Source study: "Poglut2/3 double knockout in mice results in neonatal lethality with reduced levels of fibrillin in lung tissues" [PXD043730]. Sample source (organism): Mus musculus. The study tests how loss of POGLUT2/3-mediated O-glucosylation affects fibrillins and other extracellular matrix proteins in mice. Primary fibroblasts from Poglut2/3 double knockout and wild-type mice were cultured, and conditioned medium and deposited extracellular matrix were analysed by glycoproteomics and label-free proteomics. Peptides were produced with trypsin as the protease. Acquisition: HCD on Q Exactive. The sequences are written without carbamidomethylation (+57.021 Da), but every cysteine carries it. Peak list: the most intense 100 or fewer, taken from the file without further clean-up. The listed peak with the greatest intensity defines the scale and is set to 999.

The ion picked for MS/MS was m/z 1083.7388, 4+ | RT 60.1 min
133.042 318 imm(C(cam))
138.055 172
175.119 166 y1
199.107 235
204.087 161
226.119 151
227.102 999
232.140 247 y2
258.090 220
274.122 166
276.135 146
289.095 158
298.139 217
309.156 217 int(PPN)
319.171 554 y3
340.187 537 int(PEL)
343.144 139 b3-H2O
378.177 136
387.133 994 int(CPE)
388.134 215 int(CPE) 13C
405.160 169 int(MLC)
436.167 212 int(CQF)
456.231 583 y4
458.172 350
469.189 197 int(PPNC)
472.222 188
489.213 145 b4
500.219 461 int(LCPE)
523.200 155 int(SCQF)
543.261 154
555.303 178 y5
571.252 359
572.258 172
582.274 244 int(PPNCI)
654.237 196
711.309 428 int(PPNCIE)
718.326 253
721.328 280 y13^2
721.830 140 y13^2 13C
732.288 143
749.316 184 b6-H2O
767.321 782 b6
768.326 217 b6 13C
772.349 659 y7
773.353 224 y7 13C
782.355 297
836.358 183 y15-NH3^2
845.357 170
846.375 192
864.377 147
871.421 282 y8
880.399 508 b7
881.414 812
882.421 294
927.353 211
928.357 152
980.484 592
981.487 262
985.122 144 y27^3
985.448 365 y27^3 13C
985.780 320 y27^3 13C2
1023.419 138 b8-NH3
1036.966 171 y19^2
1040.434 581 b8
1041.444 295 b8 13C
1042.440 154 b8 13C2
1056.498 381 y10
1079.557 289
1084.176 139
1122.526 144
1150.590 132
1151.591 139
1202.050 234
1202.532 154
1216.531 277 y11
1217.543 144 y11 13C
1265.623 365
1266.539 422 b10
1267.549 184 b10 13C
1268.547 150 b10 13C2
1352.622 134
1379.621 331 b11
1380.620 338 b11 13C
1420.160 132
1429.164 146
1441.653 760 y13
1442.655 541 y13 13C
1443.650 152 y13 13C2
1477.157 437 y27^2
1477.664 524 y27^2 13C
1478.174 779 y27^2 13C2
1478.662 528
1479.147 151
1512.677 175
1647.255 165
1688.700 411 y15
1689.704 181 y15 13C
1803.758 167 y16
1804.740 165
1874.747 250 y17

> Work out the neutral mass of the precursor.
4330.926 Da, which is the difference m/z − 1.00728 multiplied by 4.

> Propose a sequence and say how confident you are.
  ISCQFMLCPELPPNCIEAVVVADSCPQCGQVGCVHSGR (prob. 99%)

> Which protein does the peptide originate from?
Fibulin-2 (Fbln2, P37889), residues 106 to 143.

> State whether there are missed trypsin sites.
Missed sites: 0.